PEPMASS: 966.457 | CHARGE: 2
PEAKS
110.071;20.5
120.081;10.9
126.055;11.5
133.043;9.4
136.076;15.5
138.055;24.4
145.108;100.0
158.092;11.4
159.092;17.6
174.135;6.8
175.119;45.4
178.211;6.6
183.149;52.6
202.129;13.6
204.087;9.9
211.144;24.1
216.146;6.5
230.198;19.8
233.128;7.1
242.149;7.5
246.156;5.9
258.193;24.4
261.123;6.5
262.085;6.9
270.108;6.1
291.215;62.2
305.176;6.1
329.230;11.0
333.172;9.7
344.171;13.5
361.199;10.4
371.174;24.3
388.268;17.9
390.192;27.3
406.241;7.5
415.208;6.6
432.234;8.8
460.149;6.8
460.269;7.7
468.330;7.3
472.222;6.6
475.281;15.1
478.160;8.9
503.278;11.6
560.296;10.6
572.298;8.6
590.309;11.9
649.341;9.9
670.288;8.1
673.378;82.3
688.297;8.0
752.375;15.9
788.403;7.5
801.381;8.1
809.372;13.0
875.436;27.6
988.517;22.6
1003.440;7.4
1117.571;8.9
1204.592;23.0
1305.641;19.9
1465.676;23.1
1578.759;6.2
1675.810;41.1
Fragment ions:
mz,ion
133.043,imm C(cam)
145.108,cleaved tag
159.092,imm W
174.135,a1
202.129,b1
291.215,y1
305.176,a2
333.172,b2
390.192,b3
406.241,y2
475.281,a4
503.278,b4
572.298,b5-H2O
590.309,b5
649.341,y4
809.372,y5
Peptide: (+144.10)-GMGLSMGTMIC(+57.02)GWDK(+144.10) [high, 99%]
Molecular formula: C76[13C]6H134N20[15N]2O23S4 | Intensity explained: 30% | Backbone bonds with an ion: 9 of 14 | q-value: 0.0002 | Source protein: Proteasome subunit beta type-5 (Psmb5, O55234) | Residues: 151-165 | Organism: Mus musculus | Precursor neutral mass: 1930.899 Da | Order not fixed by the main ion series: M6-I10, G12-W13

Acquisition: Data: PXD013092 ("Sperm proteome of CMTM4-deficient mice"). The sample comes from Mus musculus. Sample conditions: material: sperm; itraq mix: Cmtm4 knockout and wild type. enzyme=trypsin. Acquired on Q Exactive.